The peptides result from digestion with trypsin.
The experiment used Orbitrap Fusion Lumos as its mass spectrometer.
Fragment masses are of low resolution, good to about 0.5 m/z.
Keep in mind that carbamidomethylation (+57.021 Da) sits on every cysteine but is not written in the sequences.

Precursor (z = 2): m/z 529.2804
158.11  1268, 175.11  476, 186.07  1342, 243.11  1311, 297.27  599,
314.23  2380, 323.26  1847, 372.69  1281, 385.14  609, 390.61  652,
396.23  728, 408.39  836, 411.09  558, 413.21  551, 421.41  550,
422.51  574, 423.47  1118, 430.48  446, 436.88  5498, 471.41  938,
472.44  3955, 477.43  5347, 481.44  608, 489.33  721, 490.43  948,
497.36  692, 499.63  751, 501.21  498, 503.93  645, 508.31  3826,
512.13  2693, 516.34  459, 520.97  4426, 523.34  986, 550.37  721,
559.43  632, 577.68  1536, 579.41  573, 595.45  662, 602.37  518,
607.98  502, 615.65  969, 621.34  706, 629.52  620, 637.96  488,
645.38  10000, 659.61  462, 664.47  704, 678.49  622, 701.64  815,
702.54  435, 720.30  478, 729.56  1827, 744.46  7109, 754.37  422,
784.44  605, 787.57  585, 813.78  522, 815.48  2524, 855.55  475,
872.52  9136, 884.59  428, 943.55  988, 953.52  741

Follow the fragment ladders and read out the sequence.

The neutral mass is 1056.546 Da for the 2+ precursor at m/z 529.2804.

y series from the C-terminal end, starting value H2O + H+ (19.018):
y1 175.11: +156.09 = R
y ion 508.31: +333.20 = possibly F + W, or M(+15.99) + W (order not shown)
y ion 645.38: +137.07 = H
y ion 744.46: +99.08 = V
y ion 815.48: +71.02 = A
y ion 872.52: +57.04 = G
y ion 943.55: +71.03 = A
Taking the last y ion from MH+ leaves 114.00 = N

The b-ion series, read from the N-terminus, with a start of 1.007 (one proton):
b2 186.07: +185.06 = possibly A + N, or G + K/Q (order not shown)
b3 243.11: +57.04 = G
b4 314.23: +71.12 = A
b5 413.21: +98.98 = V
b6 550.37: +137.16 = H
b7 621.34: +70.97 = A
b8 784.44: +163.10 = Y
Gap from the last b ion to MH+ - H2O: 255.10 = possibly R + V (order not shown)

Between the cleavages of b 784.44 and y 175.11, by the precursor mass: 99.01 = V

Spectrum assigned to NAGAVHAYVR (calc. 1056.546 Da).

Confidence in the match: 0.99
Annotation:
ion	m/z
a2+ or y1-NH3+	158.11
y1+	175.11
b2+	186.07
b3+	243.11
b4-NH3+	297.27
b4+	314.23
y5++	323.26
y6++	372.69
b5-NH3+	396.23
y7++	408.39
b5+	413.21
y8++	436.88
y9++	472.44
y4+	508.31
b6+	550.37
b7+	621.34
y5+	645.38
y6+	744.46
b8+	784.44
y7+	815.48
y8+	872.52
y9+	943.55